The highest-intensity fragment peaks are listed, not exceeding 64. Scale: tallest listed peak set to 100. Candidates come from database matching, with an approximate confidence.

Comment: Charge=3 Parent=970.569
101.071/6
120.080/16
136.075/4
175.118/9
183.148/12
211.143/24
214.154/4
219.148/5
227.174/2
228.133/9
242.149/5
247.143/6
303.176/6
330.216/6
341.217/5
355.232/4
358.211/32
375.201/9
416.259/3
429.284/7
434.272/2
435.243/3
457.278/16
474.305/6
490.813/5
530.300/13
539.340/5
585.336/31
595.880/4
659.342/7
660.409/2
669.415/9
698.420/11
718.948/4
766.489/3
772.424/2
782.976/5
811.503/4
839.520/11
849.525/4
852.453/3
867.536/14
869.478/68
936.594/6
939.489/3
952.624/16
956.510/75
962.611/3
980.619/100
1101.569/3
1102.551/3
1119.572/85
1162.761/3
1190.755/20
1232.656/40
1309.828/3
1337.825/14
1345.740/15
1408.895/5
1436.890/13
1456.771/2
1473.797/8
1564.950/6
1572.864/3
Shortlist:
#1 IVIRGLNTIPLFVQLLYSPIENIQR 99%
Modifications: none | Calculated monoisotopic mass: 2908.6902 Da | Share of listed intensity explained: 96% | Organism: Homo sapiens | Residues the ladder does not order: I1-N7
Marked peaks:
- imm Q, 101.07
- imm F, 120.08
- imm Y, 136.08
- y1, 175.12
- int IP-CO, 183.15
- int IP, 211.14
- int QL-CO, 214.15
- int FV-CO, 219.15
- int LL, 227.17
- int LN, 228.13
- int QL, 242.15
- int FV, 247.14
- y2, 303.18
- int VQL, 341.22
- int QLL, 355.23
- int PLF, 358.21
- int FVQ, 375.20
- y3, 416.26
- b8++, 434.27
- y7++, 435.24
- int PLFV, 457.28
- b9++, 490.81
- y4, 530.30
- b10++, 539.34
- int PLFVQ, 585.34
- b11++, 595.88
- y5, 659.34
- b12-H2O++, 660.41
- b12++, 669.42
- int PLFVQL, 698.42
- b13++, 718.95
- b7, 766.49
- y6, 772.42
- b14++, 782.98
- b15++, 839.52
- b8-H2O, 849.53
- y7-NH3, 852.45
- b8, 867.54
- y7, 869.48
- y8-NH3, 939.49
- a9, 952.62
- y8, 956.51
- b9-H2O, 962.61
- b9, 980.62
- y9-H2O, 1101.57
- y9-NH3, 1102.55
- y9, 1119.57
- a11, 1162.76
- b11, 1190.76
- y10, 1232.66
- a12, 1309.83
- b12, 1337.83
- y11, 1345.74
- a13, 1408.90
- b13, 1436.89
- y12-NH3, 1456.77
- y12, 1473.80
- b14, 1564.95
- y13, 1572.86

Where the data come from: The analysed material came from Homo sapiens. Experimental condition: strain: HEK293T; material: cells, streptavidin pull-down of biotinylated proteins; treatment: biotin; dose: 500 µM biotin; time: 0.5 h biotin labelling; medium: DMEM with 10% fetal bovine serum. Digestion: trypsin. The peptide ions were fragmented by HCD; the mass spectrometer was LTQ Orbitrap Velos.